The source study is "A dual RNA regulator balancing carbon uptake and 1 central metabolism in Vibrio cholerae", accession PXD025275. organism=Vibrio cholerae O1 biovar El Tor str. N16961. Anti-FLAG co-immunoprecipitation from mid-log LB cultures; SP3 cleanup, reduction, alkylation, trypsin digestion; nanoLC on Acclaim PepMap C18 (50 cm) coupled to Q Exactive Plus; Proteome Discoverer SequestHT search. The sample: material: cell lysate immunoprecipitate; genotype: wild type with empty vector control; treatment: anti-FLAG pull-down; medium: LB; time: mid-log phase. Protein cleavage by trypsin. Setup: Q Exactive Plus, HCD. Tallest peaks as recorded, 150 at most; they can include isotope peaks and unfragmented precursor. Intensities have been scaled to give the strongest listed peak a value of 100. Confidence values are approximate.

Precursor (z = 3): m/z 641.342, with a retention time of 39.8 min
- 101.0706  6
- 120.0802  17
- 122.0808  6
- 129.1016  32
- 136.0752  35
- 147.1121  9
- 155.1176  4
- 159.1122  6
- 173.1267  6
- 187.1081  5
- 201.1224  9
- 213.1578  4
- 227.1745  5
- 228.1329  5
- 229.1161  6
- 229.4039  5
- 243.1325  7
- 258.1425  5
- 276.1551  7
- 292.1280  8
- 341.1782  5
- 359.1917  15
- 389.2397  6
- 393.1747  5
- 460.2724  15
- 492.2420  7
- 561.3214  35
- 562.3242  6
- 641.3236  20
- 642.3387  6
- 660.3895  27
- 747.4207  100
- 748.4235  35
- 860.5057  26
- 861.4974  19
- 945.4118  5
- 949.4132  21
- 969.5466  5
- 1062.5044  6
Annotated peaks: 147.1121: y1 +K; 276.1551: y2 +E; 389.2397: y3 +L; 460.2724: y4 +A; 561.3214: y5 +T; 660.3895: y6 +V; 747.4207: y7 +S; 860.5057: y8 +L; 201.1224: b2 +VT; 492.2420: b4 +YQ; 949.4132: b9; 1062.5044: b10 +L; 129.1016: y1-H2O; 258.1425: y2-H2O; 173.1267: a2; 159.1122: internal-SV-CO; 187.1081: internal-SV; 227.1745: internal-LL; 228.1329: internal-QV; 243.1325: internal-LE; 292.1280: internal-YQ; 359.1917: internal-SVTA; 393.1747: internal-TYQ; 101.0706: immonium Q; 136.0752: immonium Y; 562.3242: y5 isotope; 748.4235: y7 isotope
Possible sequences:
1. VTYQVDADGLLSVTALEK 0.99
Modifications: none; Formula: C85H140N20O30; Calculated mass: 1921.0044 Da; Bonds covered: 11 of 17; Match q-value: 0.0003; Measured neutral mass: 1921.004 Da; Residues the ladder does not order: V1-T2, Y3-Q4, V5-G9